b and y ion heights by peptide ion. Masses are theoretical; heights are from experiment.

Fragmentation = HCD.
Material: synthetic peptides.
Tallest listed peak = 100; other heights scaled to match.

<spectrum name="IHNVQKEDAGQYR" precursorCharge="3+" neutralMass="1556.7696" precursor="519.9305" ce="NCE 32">
<mzs>175.119 251.150 297.653 338.182 365.193 425.233 464.262 466.241 483.736 518.265 523.262 547.765 592.320 594.299 597.299 654.321 709.326 720.415 722.850 838.369 966.464 1094.522 1193.591</mzs>
<intensities>8 78 2 8 20 8 15 7 19 1 46 12 15 63 20 100 72 2 31 58 29 17 2</intensities>
<assignment>"y1" "b2" "y5++" "y2" "b3" "b7++" "b4" "y3" "y8++" "b9++" "y4" "y9++" "b5" "y5" "y10++" "y11++" "y6" "b6" "y12++" "y7" "y8" "y9" "y10"</assignment>
</spectrum>

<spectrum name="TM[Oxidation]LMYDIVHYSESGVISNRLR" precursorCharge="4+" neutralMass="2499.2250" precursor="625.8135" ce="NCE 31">
<mzs>175.119 249.090 362.174 501.296 506.599 539.622 577.316 609.333 615.659 670.013 690.865 713.693 751.388 759.395 800.400 808.929 865.471 922.984 1004.516</mzs>
<intensities>11 57 20 6 24 5 17 26 15 47 49 59 100 65 8 32 8 17 27</intensities>
<assignment>"y1" "b2" "b3" "y9++" "y13+++" "y14+++" "y15+++" "y11++" "y16+++" "y17+++" "y12++" "y18+++" "y19+++" "y13++" "y20+++" "y14++" "y15++" "y16++" "y17++"</assignment>
</spectrum>

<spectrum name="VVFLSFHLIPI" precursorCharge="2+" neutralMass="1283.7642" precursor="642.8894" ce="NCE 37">
<mzs>132.102 199.144 229.155 346.213 459.297 693.397 830.456 943.540 1056.624</mzs>
<intensities>1 20 100 9 1 3 18 10 2</intensities>
<assignment>"y1" "b2" "y2" "b3" "b4" "b6" "b7" "b8" "b9"</assignment>
</spectrum>

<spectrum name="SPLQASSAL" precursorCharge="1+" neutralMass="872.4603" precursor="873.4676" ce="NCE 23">
<mzs>185.092 298.176 426.235 448.240 497.272 576.299 584.304 671.336 689.383 742.373 786.436</mzs>
<intensities>2 5 51 3 72 21 45 39 7 100 4</intensities>
<assignment>"b2" "b3" "b4" "y5" "b5" "y6" "b6" "b7" "y7" "b8" "y8"</assignment>
</spectrum>

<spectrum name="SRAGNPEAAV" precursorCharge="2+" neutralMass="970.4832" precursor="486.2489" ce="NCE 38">
<mzs>118.086 189.123 243.625 244.140 260.160 292.151 315.178 356.672 372.199 392.191 427.709 486.242 583.295 712.337 783.374 854.411</mzs>
<intensities>20 21 2 2 1 29 1 10 3 4 1 100 2 54 22 7</intensities>
<assignment>"y1" "y2" "b5++" "b2" "y3" "b6++" "b3" "b7++" "b4" "b8++" "b9++" "b5" "b6" "b7" "b8" "b9"</assignment>
</spectrum>

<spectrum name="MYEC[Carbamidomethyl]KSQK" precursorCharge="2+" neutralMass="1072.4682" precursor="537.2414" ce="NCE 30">
<mzs>147.113 275.171 295.111 325.668 362.203 390.189 400.159 424.154 471.721 490.298 584.184 650.329 712.279 779.372 799.311 927.370 942.435</mzs>
<intensities>20 2 29 3 23 6 1 10 53 12 1 44 2 100 4 4 56</intensities>
<assignment>"y1" "y2" "b2" "y5++" "y3" "y6++" "b6++" "b3" "y7++" "y4" "b4" "y5" "b5" "y6" "b6" "b7" "y7"</assignment>
</spectrum>

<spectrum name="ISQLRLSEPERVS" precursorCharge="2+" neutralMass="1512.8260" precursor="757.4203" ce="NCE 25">
<mzs>361.219 587.315 598.367 655.365 657.362 704.899 716.357 798.483 803.389 916.473 927.526 1153.621</mzs>
<intensities>34 100 7 92 6 84 8 7 11 20 89 25</intensities>
<assignment>"y3" "y5" "b5" "b11++" "y11++" "b12++" "y6" "b7" "y7" "y8" "b8" "b10"</assignment>
</spectrum>

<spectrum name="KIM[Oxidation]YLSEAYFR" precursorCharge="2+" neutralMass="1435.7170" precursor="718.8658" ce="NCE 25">
<mzs>175.119 242.186 322.187 389.222 485.251 552.285 556.288 598.276 654.818 665.369 685.330 752.401 772.362 881.444 885.446 952.481 1048.510 1115.544 1195.545 1262.613 1308.629</mzs>
<intensities>21 35 11 28 12 15 38 25 34 34 23 7 100 11 47 6 58 8 59 4 14</intensities>
<assignment>"y1" "b2" "y2" "b3" "y3" "b4" "y4" "y9++" "y10++" "b5" "y5" "b6" "y6" "b7" "y7" "b8" "y8" "b9" "y9" "b10" "y10"</assignment>
</spectrum>

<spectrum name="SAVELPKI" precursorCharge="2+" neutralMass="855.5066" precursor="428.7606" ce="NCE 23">
<mzs>132.102 159.076 258.145 260.197 300.192 349.726 357.250 363.213 385.245 387.187 470.334 500.271 597.324 599.376 698.445 725.419 769.482</mzs>
<intensities>5 64 26 6 1 67 59 2 4 12 42 6 1 95 100 1 7</intensities>
<assignment>"y1" "b2" "b3" "y2" "y5++" "y6++" "y3" "b7++" "y7++" "b4" "y4" "b5" "b6" "y5" "y6" "b7" "y7"</assignment>
</spectrum>

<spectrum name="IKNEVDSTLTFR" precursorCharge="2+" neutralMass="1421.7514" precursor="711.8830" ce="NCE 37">
<mzs>175.119 242.186 322.187 356.229 423.235 485.272 536.319 584.340 637.367 655.341 699.367 724.399 839.426 887.447 938.494 1067.537 1181.580 1309.675</mzs>
<intensities>23 18 7 14 10 3 9 2 9 14 1 78 63 1 50 37 100 3</intensities>
<assignment>"y1" "b2" "y2" "b3" "y3" "b4" "y4" "b5" "y5" "y11++" "b6" "y6" "y7" "b8" "y8" "y9" "y10" "y11"</assignment>
</spectrum>

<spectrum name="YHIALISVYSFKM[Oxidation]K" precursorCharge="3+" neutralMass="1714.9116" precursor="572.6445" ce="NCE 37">
<mzs>147.113 285.159 294.148 301.130 328.675 399.729 410.207 414.214 422.243 485.251 503.257 559.799 569.312 598.335 616.341 656.344 711.419 798.451 819.407 897.519 918.475 1005.507 1118.591</mzs>
<intensities>11 1 29 100 6 1 15 46 17 52 5 3 17 73 4 40 23 14 34 2 7 17 4</intensities>
<assignment>"y1" "y4++" "y2" "b2" "y5++" "b7++" "y6++" "b3" "y3" "b4" "y8++" "y9++" "y4" "b5" "y10++" "y5" "b6" "b7" "y6" "b8" "y7" "y8" "y9"</assignment>
</spectrum>